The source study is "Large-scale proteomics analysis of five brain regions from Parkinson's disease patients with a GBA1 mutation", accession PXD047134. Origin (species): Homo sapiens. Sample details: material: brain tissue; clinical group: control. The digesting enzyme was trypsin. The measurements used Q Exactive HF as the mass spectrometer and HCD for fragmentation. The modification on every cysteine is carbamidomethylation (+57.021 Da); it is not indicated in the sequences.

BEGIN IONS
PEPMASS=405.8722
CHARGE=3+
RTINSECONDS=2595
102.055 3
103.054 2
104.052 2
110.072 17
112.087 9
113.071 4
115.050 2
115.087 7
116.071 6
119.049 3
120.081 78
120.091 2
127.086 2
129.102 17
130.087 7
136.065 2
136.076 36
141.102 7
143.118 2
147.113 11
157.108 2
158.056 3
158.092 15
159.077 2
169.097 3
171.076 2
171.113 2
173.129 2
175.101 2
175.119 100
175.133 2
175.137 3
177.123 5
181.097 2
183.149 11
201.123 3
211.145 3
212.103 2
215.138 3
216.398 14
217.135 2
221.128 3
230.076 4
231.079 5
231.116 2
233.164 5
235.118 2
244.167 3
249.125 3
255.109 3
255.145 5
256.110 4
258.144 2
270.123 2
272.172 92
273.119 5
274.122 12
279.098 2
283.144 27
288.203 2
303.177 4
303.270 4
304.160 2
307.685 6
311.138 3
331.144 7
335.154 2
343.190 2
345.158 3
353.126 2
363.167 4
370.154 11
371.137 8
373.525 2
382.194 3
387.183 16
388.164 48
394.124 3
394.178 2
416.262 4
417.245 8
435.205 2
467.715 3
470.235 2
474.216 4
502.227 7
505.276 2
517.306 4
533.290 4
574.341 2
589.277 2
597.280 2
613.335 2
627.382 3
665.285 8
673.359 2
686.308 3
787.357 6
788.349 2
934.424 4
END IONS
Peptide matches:
1) APIFTSEHGEK (99%)
Modified residues: none
Mass error: +1.3 ppm
Share of listed intensity explained: 21%
Bond coverage: 7 of 10
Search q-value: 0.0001
From protein: Cytoplasmic protein NCK2 (NCK2, O43639)
Organism: Homo sapiens
Precursor neutral mass: 1214.595 Da
Ions assigned: 102.055 -> immonium E, 110.072 -> immonium H, 120.081 -> immonium F, 129.102 -> y1-18, 130.087 -> y1-17, 141.102 -> a2, 147.113 -> y1, 169.097 -> b2, 258.144 -> y2-18, 382.194 -> y10^3+, 394.178 -> y7^2+, 467.715 -> y8^2+, 470.235 -> y4, 686.308 -> y6, 787.357 -> y7, 934.424 -> y8